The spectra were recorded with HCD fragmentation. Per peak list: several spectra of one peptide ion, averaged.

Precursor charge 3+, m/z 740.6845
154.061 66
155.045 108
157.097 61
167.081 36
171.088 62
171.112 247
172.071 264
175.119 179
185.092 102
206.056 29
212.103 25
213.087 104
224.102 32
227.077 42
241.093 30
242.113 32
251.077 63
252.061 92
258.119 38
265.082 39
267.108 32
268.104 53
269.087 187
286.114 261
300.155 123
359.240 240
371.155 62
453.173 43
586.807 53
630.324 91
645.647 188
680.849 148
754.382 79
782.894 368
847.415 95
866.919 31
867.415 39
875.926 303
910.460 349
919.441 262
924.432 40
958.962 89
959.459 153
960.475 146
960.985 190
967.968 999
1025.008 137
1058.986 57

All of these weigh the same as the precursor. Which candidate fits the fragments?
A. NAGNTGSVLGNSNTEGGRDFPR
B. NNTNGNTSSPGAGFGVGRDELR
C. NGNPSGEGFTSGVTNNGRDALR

Candidate C, NGNPSGEGFTSGVTNNGRDALR. b and y ions matched to peaks: 1 for A, 1 for B and 13 for C.

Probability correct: 0.99
Peak assignments: 175.12 = y1 | 359.24 = y3 | 586.81 = y11++ | 630.32 = y12++ | 680.85 = y13++ | 754.38 = y14++ | 782.89 = y15++ | 847.42 = y16++ | 875.93 = y17++ | 919.44 = y18++ | 967.97 = y19++ | 645.65 = y19+++ | 172.07 = b2 | 286.11 = b3 | 866.92 = y17-H2O++ | 867.42 = y17-NH3++ | 958.96 = y19-H2O++ | 959.46 = y19-NH3++ | 154.06 = b2-H2O | 155.05 = b2-NH3 | 268.10 = b3-H2O | 269.09 = b3-NH3 | 453.17 = b5-NH3 | 258.12 = a3 | 157.10 = int. GV | 167.08 = int. PS-H2O | 185.09 = int. PS | 212.10 = int. NP | 224.10 = int. PSG-H2O | 242.11 = int. PSG | 300.16 = int. DAL | 371.16 = int. PSGE